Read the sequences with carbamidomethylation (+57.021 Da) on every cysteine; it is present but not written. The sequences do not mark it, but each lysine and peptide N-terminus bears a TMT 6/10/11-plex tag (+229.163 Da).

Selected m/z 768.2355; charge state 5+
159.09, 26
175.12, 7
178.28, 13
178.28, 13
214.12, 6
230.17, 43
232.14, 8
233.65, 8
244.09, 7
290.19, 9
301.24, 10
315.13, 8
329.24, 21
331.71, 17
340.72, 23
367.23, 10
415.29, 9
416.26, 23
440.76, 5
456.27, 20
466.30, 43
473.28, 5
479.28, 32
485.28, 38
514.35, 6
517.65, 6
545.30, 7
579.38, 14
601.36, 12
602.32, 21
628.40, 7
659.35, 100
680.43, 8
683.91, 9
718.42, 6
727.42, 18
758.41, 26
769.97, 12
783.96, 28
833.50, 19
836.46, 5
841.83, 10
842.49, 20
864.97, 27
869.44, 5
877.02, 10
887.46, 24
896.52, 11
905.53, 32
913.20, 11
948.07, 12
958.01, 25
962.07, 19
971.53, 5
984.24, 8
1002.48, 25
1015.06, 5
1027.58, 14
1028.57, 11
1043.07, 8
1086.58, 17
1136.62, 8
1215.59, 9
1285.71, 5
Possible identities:
1. VHLTAEEKSLVSGLWGKVNVDEVGGEALGR (99%)
Formula: C162[13C]12H285N42[15N]3O51
Share of listed intensity explained: 83%
Bond coverage: 25 of 29
Observed mass: 3836.141 Da
Annotation: 175.12 (y1); 232.14 (y2); 416.26 (y4); 545.30 (y5); 602.32 (y6); 659.35 (y7); 758.41 (y8); 887.46 (y9); 1002.48 (y10); 1215.59 (y12); 836.46 (y14(2+)); 864.97 (y15(2+)); 958.01 (y16(2+)); 1043.07 (y18(2+)); 1086.58 (y19(2+)); 329.24 (b1); 466.30 (b2); 233.65 (b2(2+)); 579.38 (b3); 290.19 (b3(2+)); 680.43 (b4); 340.72 (b4(2+)); 440.76 (b6(2+)); 683.91 (b8(2+)); 456.27 (b8(3+)); 727.42 (b9(2+)); 485.28 (b9(3+)); 783.96 (b10(2+)); 833.50 (b11(2+)); 877.02 (b12(2+)); 905.53 (b13(2+)); 962.07 (b14(2+)); 841.83 (b17(3+)); 984.24 (b21(3+)); 869.44 (y9-H2O); 331.71 (b4-H2O(2+)); 367.23 (b5-H2O(2+)); 718.42 (b9-H2O(2+)); 896.52 (b13-H2O(2+)); 301.24 (a1); 214.12 (internal VN); 244.09 (internal GGE); 315.13 (internal GGEA); 415.29 (internal GK); 514.35 (internal GKV); 601.36 (internal WGK); 628.40 (internal GKVN); 159.09 (imm W); 230.17 (whole tag)

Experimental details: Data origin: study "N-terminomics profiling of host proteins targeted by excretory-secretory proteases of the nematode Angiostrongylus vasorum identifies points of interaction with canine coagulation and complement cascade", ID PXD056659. Species listed for the study: Canis lupus familiaris and Angiostrongylus vasorum. Experimental condition: material: serum; health: healthy; tmt channels: Angiostrongylus vasorum ESP-treated and PBS control, 5 dogs each; extract: post-polymer N-terminal peptides (TAILS). The protein sample was treated with trypsin for digestion. MS2 spectra: HCD, acquired on Orbitrap Fusion Lumos.